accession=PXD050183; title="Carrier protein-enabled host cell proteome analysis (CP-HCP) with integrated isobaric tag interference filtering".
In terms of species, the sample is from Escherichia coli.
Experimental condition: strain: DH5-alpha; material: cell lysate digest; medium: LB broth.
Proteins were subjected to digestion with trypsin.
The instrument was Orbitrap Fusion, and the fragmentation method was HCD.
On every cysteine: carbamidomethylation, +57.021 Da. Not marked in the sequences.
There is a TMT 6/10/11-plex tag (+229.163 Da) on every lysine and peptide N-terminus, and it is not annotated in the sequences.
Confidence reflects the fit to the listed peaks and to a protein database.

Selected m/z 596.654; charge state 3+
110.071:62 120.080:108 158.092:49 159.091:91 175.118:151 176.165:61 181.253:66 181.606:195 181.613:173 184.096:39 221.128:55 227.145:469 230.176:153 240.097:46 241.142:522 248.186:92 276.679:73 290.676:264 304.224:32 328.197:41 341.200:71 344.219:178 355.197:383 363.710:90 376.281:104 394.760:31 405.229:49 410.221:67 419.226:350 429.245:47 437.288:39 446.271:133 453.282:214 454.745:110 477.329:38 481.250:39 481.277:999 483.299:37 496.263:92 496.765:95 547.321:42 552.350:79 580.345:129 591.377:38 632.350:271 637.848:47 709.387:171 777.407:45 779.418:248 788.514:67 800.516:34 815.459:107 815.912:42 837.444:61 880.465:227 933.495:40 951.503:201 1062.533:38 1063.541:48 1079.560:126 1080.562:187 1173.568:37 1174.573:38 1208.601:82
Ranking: {"GGHVEQATFWTGLR": "almost certain"}
Explained intensity: 68%
Organism: Escherichia coli
Precursor neutral mass: 1786.940 Da
Stretches of unproven order: G1-G2, T11-L13
Fragment assignments: imm H = 110.071; imm F = 120.080; y1-NH3 = 158.092; imm W = 159.091; y1 = 175.118; b3++ = 241.142; b4++ = 290.676; y3-NH3 = 328.197; b2 = 344.219; b5++ = 355.197; b6-H2O++ = 410.221; b6++ = 419.226; y4-NH3 = 429.245; y4 = 446.271; a3 = 453.282; b7++ = 454.745; b3 = 481.277; b8-H2O++ = 496.263; b8-H2O++ 13C = 496.765; a4 = 552.350; b4 = 580.345; y5 = 632.350; b5 = 709.387; y6 = 779.418; b6 = 837.444; y7 = 880.465; y8-H2O = 933.495; y8 = 951.503; y9-NH3 = 1062.533; y9-NH3 13C = 1063.541; y9 = 1079.560; y10 = 1208.601